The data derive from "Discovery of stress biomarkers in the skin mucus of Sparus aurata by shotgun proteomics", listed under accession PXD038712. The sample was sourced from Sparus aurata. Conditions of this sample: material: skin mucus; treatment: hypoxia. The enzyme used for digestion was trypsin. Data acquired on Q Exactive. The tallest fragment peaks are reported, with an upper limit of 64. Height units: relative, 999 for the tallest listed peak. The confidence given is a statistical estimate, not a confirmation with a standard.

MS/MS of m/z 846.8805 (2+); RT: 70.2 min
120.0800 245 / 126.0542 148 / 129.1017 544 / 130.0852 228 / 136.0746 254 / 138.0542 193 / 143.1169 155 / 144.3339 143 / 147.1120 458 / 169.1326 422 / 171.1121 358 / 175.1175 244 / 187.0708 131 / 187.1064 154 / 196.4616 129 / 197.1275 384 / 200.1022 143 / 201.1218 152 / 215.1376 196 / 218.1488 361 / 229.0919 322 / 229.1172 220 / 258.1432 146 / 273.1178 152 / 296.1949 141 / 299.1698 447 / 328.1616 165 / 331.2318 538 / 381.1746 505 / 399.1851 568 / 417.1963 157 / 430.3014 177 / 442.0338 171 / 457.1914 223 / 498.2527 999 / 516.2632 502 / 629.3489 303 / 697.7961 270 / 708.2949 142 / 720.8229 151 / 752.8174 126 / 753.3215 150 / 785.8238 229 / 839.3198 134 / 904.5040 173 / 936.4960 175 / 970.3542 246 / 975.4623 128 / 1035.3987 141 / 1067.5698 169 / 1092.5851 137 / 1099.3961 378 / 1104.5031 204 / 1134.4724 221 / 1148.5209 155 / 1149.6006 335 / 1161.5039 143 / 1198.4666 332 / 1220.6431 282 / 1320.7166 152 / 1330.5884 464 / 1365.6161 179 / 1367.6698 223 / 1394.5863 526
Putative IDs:
- VAQPVVEM(ox)DGDEMTR (75%)
- VAQPVVEMDGDEM(ox)TR (20%)
Species: Sparus aurata
Precursor neutral mass: 1691.746 Da
Peak labels (top candidate): 143.1169: a2; 171.1121: b2; 175.1175: y1; 296.1949: int. PVV; 299.1698: b3; 697.7961: y12++; 708.2949: y6; 752.8174: y13-H2O++; 753.3215: y13-H2O++ isotope; 970.3542: y8; 1035.3987: y9-CH4SO; 1099.3961: y9; 1134.4724: y10-CH4SO; 1198.4666: y10; 1330.5884: y12-CH4SO; 1394.5863: y12
Probably mixed in: GGVSAVAGGVSTVGSTVASK (2+, m/z 845.95): 147.1120: y1; 936.4960: y10; 1092.5851: y12; 1149.6006: y13; 1220.6431: y14